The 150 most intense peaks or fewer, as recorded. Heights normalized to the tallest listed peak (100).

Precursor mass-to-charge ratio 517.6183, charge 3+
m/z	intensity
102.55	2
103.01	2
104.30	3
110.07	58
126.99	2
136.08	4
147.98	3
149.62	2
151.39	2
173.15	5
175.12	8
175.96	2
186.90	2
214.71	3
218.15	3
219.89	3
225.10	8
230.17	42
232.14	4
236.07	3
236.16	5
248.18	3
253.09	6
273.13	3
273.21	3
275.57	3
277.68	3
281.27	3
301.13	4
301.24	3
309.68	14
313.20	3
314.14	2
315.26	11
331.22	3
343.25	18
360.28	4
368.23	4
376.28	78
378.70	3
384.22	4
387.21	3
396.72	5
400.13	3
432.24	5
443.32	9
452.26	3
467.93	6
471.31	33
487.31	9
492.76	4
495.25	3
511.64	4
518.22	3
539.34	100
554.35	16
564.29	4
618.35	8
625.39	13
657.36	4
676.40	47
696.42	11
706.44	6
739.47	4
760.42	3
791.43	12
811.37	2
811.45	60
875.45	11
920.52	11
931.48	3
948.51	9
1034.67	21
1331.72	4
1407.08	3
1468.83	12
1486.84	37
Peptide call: (tmt)-LQM(ox)AADHYK(tmt) [99%]
Chemical formula: C63[13C]8H113N15[15N]2O19S
Calculated mass: 1549.8328 Da
Intensity explained: 68%
Bonds covered: 7 of 8
From protein: Tax1 binding protein 1 (TAX1BP1, A0A8I3RZI9)
Protein positions: 442-450
Taxon: Canis lupus
Measured neutral mass: 1549.833 Da
Peak annotations: 110.07: imm. H, 136.08: imm. Y, 225.10: internal-DH-CO, 230.17: intact tag, 253.09: internal-DH, 273.13: internal-HY-CO, 301.13: internal-HY, 315.26: a1, 343.25: b1, 376.28: y1, 387.21: y4-H2O^2, 443.32: a2, 471.31: b2, 539.34: y2, 554.35: b3-CH4SO, 618.35: b3, 625.39: b4-CH4SO, 676.40: y3, 696.42: b5-CH4SO, 760.42: b5, 791.43: y4, 811.45: b6-CH4SO, 875.45: b6, 948.51: b7-CH4SO

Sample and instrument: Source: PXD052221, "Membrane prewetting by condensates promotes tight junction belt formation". Source organism: Canis lupus familiaris. Experimental condition: strain: MDCK-II. The proteins were cleaved with trypsin. Acquired on Orbitrap Fusion Lumos.